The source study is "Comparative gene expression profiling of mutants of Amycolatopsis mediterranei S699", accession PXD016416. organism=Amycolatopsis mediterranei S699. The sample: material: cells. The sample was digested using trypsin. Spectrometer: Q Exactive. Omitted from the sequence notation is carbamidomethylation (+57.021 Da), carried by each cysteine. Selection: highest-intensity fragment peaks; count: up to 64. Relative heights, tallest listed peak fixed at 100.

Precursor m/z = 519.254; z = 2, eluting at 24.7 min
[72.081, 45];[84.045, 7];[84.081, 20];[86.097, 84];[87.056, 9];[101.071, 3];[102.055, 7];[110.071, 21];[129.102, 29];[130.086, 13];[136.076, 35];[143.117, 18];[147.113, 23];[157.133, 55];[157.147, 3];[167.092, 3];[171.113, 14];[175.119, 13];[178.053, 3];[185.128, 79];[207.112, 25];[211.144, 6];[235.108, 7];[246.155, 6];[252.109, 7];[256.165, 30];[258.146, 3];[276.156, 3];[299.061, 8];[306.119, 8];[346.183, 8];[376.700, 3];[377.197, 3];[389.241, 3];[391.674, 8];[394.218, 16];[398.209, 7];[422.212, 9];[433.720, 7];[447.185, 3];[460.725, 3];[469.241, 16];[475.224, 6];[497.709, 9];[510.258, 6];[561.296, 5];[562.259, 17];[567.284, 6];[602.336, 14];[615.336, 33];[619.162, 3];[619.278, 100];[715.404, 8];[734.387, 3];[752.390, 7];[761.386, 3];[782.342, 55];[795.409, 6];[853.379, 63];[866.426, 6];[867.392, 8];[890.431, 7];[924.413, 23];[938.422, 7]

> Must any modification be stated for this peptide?
No modification to report.

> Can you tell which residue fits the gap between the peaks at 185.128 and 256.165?
A difference of 71.037 is observed; it matches alanine (A), residue mass 71.037.

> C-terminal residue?
R (arginine).

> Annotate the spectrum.
175.119,y1 +R
346.183,y3 +NG
475.224,y4 +E
562.259,y5 +S
619.278,y6 +G
782.342,y7 +Y
391.674,y7^2
853.379,y8 +A
924.413,y9 +A
185.128,b2 +LA
256.165,b3 +A
157.133,a2
207.112,AY-CO internal
235.108,AY internal
84.045,E-H2O immonium
86.097,L/I immonium
87.056,N immonium
102.055,E immonium
136.076,Y immonium

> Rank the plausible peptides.
  LAAYGSENGR, probability 99%

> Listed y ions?
y1, y3, y4, y5, y6, y7, y8 and y9.